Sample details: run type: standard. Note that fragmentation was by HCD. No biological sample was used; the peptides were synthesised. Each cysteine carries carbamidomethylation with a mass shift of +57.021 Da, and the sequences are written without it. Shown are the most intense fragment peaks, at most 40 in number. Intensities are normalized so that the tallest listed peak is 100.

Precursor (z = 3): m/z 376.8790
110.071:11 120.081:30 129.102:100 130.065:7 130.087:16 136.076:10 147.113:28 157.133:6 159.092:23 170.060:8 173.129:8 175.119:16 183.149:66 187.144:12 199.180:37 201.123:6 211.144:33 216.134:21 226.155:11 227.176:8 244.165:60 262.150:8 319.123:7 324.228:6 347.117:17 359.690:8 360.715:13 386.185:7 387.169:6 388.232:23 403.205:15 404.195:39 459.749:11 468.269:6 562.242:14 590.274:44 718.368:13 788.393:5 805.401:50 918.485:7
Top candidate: PLLSKWCPK [very high]
Chemical formula: C53H85N13O12S
Calculated monoisotopic mass: 1127.6161 Da
Share of listed intensity explained: 81%
Cleavages seen: 7 of 8
Precursor neutral mass: 1127.615 Da
Order taken from the database: P1-L2
Labelled peaks: 129.102 (y1-H2O) | 130.087 (y1-NH3) | 147.113 (y1) | 159.092 (imm W) | 173.129 (int. LS-CO) | 183.149 (a2) | 199.180 (int. LL-CO) | 201.123 (int. LS) | 211.144 (b2) | 216.134 (int. SK) | 226.155 (y2-H2O) | 227.176 (int. LL) | 244.165 (y2) | 319.123 (int. WC-CO) | 324.228 (b3) | 347.117 (int. WC) | 359.690 (y5²⁺) | 386.185 (y3-H2O) | 387.169 (y3-NH3) | 403.205 (y6²⁺) | 404.195 (y3) | 459.749 (y7²⁺) | 562.242 (int. SKWC) | 590.274 (y4) | 718.368 (y5) | 805.401 (y6) | 918.485 (y7)